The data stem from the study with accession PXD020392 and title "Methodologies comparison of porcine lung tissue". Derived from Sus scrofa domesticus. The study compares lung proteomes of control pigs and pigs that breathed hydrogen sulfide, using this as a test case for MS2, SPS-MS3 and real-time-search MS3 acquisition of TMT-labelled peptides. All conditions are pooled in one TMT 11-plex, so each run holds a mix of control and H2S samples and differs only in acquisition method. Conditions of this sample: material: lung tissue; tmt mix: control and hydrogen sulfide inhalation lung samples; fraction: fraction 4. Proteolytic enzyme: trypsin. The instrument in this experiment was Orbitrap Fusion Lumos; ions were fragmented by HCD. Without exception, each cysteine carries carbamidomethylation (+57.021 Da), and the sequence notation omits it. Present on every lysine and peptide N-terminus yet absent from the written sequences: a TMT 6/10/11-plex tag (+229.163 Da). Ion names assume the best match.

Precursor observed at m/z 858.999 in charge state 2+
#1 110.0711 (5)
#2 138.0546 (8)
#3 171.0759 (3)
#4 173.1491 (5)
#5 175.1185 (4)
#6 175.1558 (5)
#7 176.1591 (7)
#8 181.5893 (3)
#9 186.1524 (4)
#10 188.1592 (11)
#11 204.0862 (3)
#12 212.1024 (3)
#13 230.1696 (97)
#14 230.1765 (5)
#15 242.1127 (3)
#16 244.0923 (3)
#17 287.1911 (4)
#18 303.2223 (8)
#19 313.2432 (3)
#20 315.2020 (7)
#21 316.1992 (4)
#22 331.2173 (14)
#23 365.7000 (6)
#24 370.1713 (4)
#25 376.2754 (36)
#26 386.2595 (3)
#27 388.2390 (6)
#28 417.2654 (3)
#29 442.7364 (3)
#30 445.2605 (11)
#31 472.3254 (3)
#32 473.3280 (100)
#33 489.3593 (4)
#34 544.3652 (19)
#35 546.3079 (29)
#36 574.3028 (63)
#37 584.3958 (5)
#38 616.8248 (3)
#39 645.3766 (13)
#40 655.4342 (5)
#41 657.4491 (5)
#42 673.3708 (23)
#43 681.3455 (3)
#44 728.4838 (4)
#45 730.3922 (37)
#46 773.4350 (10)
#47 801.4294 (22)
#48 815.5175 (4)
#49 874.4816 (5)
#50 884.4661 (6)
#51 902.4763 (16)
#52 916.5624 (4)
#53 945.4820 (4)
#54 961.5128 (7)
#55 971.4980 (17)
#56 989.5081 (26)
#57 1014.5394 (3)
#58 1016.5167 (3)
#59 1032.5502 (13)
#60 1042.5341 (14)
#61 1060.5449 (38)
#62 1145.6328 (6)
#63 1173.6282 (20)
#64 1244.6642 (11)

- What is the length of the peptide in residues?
  Residue count: 14.

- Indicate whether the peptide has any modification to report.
  The answer is no.

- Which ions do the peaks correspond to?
  intact tag	230.1696
GGE internal	244.0923
a1	303.2223
b1	331.2173
y1	376.2754
b2	388.2390
a3	417.2654
b3	445.2605
y2	473.3280
y3	544.3652
a4	546.3079
b4	574.3028
a5	645.3766
y4	657.4491
b5	673.3708
y5	728.4838
b6	730.3922
a7	773.4350
b7	801.4294
y6	815.5175
a8	874.4816
b8-H2O	884.4661
b8	902.4763
y7	916.5624
a9	961.5128
b9-H2O	971.4980
b9	989.5081
a10	1032.5502
b10-H2O	1042.5341
b10	1060.5449
a11	1145.6328
b11	1173.6282
b12	1244.6642

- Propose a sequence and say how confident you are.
  TGGEVGATSALAPK (confidence 99%)